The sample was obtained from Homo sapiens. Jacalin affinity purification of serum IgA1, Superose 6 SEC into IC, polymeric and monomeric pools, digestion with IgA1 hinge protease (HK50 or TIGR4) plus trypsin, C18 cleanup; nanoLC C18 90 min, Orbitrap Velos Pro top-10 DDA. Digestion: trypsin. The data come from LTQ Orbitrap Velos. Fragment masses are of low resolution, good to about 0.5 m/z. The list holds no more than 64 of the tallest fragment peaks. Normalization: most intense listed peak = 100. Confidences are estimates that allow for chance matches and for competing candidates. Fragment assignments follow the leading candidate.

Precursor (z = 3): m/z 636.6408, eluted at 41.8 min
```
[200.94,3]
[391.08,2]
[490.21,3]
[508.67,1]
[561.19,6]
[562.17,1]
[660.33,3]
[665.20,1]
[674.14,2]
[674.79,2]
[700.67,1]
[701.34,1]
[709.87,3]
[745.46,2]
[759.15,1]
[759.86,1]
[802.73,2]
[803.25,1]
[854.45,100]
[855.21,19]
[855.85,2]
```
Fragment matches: 490.21: y4, 561.19: y5 +A, 660.33: y6 +V, 854.45: y15++, 200.94: b2 +TV, 674.79: b12++, 709.87: b13++ +A, 562.17: y5 isotope
Peptide: TVCDDGWDIKDVAVLCR - high
Mods: none; Molecular formula: C81H130N22O27S2; Neutral mass: 1906.901 Da; Residues the ladder does not order: T1-V2, C3-D11, V14-R17